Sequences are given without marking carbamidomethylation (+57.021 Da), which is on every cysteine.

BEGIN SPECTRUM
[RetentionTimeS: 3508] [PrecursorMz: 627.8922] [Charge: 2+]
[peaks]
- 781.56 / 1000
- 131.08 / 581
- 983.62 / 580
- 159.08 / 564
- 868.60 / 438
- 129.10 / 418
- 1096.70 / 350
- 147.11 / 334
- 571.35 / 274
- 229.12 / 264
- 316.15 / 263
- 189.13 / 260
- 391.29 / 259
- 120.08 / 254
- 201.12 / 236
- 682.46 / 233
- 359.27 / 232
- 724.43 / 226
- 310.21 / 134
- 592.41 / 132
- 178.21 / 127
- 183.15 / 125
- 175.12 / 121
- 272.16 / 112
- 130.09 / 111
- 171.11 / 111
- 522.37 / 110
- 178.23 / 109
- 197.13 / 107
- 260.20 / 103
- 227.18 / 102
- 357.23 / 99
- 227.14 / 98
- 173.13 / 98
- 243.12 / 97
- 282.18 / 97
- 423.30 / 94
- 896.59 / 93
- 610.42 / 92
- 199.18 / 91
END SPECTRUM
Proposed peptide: ASLDSPVLLVIK
Confidence: 99%
Mods: none; Elemental formula: C58H103N13O17; Monoisotopic mass: 1253.7595 Da; Mass error: +8.2 ppm; Bond coverage: 7 of 11; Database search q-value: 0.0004; Peptide ends: one end was not made by the enzyme
Identified fragments: 781.56: y7; 131.08: a2; 983.62: y9; 159.08: b2; 868.60: y8; 129.10: y1-H2O; 1096.70: y10; 147.11: y1; 229.12: int. LD; 316.15: int. SLD; 391.29: y7++; 201.12: int. SL; 359.27: y3; 310.21: int. PVL; 272.16: b3; 130.09: y1-NH3; 522.37: int. PVLLV; 197.13: int. PV; 260.20: y2; 227.18: int. LL; 173.13: int. SL-CO; 423.30: int. PVLL; 199.18: int. LL-CO

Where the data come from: Recorded for this sample: run type: standard; material: synthetic tryptic peptide pool. The fragmentation method was HCD, and the measurements were made on Orbitrap Fusion ETD. Sample: chemically synthesised peptides.